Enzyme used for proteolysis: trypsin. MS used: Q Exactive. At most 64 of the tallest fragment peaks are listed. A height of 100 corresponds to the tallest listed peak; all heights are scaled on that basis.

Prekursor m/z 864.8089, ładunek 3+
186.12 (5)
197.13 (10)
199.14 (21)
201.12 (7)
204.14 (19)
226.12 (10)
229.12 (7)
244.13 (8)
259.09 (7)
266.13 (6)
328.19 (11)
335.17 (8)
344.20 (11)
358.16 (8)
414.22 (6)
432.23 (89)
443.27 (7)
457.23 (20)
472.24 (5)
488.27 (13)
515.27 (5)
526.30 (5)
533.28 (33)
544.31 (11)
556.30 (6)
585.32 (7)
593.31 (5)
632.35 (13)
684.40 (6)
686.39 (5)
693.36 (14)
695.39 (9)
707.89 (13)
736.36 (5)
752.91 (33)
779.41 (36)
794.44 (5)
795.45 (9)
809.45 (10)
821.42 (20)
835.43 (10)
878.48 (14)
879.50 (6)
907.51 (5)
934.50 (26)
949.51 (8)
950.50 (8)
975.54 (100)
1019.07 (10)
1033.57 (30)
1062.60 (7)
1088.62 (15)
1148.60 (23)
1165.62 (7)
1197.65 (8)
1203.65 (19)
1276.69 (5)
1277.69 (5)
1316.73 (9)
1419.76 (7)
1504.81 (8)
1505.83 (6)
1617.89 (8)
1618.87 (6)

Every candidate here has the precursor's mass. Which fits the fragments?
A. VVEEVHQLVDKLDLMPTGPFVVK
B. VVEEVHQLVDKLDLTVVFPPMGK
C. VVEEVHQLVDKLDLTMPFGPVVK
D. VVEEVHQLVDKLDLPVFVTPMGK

Which one? D, VVEEVHQLVDKLDLPVFVTPMGK. Matched b and y ions: 22 for A, 25 for B, 22 for C and 30 for D.

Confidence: 0.99
Peaks accounted for:
186.12 → y2-H2O
197.13 → internal PV
199.14 → b2
201.12 → internal VT
204.14 → y2
229.12 → internal VE
244.13 → internal DK
259.09 → internal EE
266.13 → internal HQ
328.19 → b3
335.17 → y3
344.20 → internal PVF
358.16 → internal VEE
414.22 → y4-H2O
432.23 → y4
443.27 → internal PVFV
457.23 → b4
472.24 → internal DKLD
488.27 → y9(2+)
515.27 → y5-H2O
533.28 → y5
544.31 → internal PVFVT
556.30 → b5
632.35 → y6
686.39 → b12-H2O(2+)
693.36 → b6
695.39 → b12(2+)
752.91 → b13(2+)
779.41 → y7
809.45 → b14(2+)
821.42 → b7
878.48 → y8
907.51 → b16(2+)
934.50 → b8
975.54 → y9
1019.07 → y18(2+)
1033.57 → b9
1088.62 → y10
1148.60 → b10
1197.65 → y21(2+)
1203.65 → y11
1276.69 → b11
1277.69 → b11 isotope
1316.73 → y12
1504.81 → b13
1617.89 → b14